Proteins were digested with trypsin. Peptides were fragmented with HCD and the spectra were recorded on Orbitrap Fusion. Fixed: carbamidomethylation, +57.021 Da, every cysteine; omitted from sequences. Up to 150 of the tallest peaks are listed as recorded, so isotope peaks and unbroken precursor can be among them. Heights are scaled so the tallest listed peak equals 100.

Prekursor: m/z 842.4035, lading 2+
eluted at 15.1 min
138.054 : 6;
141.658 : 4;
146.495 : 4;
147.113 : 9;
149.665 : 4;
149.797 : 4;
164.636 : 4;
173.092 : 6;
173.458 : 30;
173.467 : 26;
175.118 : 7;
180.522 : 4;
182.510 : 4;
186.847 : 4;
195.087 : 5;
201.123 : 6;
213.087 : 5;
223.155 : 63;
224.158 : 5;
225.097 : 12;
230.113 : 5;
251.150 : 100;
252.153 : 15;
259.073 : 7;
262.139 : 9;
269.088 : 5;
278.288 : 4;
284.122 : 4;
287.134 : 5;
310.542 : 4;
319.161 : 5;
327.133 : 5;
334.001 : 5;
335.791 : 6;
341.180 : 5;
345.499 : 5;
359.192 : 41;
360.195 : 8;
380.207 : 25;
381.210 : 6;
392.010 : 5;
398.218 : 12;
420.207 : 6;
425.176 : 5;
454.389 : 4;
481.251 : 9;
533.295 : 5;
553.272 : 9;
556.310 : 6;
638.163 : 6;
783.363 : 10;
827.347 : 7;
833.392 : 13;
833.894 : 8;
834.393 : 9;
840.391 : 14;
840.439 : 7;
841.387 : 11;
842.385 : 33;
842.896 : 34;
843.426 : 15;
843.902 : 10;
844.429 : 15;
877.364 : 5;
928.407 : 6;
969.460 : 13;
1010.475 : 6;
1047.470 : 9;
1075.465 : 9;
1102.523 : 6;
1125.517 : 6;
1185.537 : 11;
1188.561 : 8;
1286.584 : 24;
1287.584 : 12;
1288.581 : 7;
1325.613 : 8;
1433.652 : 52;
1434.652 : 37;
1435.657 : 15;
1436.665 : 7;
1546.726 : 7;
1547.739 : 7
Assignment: HLFTSESVTEGHPDK (prob. 99%)
Chemical formula: C73H110N20O26
Calculated mass: 1682.7900 Da
Error: +1.4 ppm
Share of listed intensity explained: 59%
Bonds covered: 11 of 14
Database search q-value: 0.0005
Peak annotations: 147.113 y1; 195.087 internal GH; 201.123 internal VT; 213.087 internal PD; 223.155 a2; 224.158 a2 13C; 251.150 b2; 252.153 b2 13C; 262.139 y2; 341.180 y3-18; 359.192 y3; 360.195 y3 13C; 380.207 b3-18; 381.210 b3-18 13C; 398.218 b3; 425.176 internal TEGH; 481.251 b4-18; 553.272 y5; 783.363 y7; 833.392 p-18^2; 833.894 p-18^2 13C; 834.393 p-18^2 13C2; 969.460 y9; 1185.537 y11; 1188.561 b11; 1286.584 y12; 1287.584 y12 13C; 1288.581 y12 13C2; 1325.613 b12; 1433.652 y13; 1434.652 y13 13C; 1435.657 y13 13C2; 1436.665 y13 13C3; 1546.726 y14; 1547.739 y14 13C